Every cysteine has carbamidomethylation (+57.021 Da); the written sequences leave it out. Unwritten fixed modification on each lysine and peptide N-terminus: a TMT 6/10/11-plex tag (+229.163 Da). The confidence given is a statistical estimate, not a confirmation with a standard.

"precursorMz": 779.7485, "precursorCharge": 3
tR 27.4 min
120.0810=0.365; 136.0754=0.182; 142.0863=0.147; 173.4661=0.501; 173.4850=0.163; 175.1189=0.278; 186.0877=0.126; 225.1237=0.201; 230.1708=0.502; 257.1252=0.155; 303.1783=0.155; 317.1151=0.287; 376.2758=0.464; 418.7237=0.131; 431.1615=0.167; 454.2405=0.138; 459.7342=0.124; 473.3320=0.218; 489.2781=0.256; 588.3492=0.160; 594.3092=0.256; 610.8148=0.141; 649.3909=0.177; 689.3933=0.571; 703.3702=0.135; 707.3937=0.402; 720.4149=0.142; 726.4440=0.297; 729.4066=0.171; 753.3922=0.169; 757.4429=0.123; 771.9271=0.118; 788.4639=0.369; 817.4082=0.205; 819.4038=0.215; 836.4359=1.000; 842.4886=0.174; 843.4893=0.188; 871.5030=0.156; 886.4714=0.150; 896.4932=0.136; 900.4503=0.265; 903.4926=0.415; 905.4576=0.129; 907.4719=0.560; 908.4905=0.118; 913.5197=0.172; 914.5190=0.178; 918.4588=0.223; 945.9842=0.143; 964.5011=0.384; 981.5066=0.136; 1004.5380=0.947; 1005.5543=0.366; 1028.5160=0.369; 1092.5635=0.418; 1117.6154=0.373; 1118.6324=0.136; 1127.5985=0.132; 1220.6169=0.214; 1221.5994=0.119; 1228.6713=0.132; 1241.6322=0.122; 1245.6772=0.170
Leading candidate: YNSLEAGQQLTDVTVSVAGR
Est. probability: 99%
Formula: C97[13C]4H166N27[15N]O35 | Precursor error: +2.6 ppm | Matched intensity: 51% | Bonds covered: 15 of 19 | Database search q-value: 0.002 | Protein: Lysine--tRNA ligase (CHLRE_03g160500v5, A8J7C8) | Protein positions: 119-138 | Measured neutral mass: 2336.224 Da | Order not shown by the fragments: Y1-S3, S16-V17, A18-G19
Annotation: 175.1189 is y1; 303.1783 is y3; 489.2781 is y5; 588.3492 is y6; 689.3933 is y7; 788.4639 is y8; 903.4926 is y9; 1004.5380 is y10; 1117.6154 is y11; 1245.6772 is y12; 594.3092 is b3; 707.3937 is b4; 836.4359 is b5; 907.4719 is b6; 964.5011 is b7; 1092.5635 is b8; 1220.6169 is b9; 886.4714 is y9-17; 819.4038 is b5-17; 186.0877 is internal-GQ; 257.1252 is internal-QQ; 136.0754 is Y immonium; 230.1708 is cleaved tag

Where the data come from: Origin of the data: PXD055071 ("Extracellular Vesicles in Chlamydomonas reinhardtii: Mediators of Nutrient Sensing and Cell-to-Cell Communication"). Taxonomy: Chlamydomonas reinhardtii. Sample conditions: material: extracellular vesicles from culture medium. Protein digestion was performed with trypsin. Instrument: Orbitrap Fusion; fragmentation: HCD.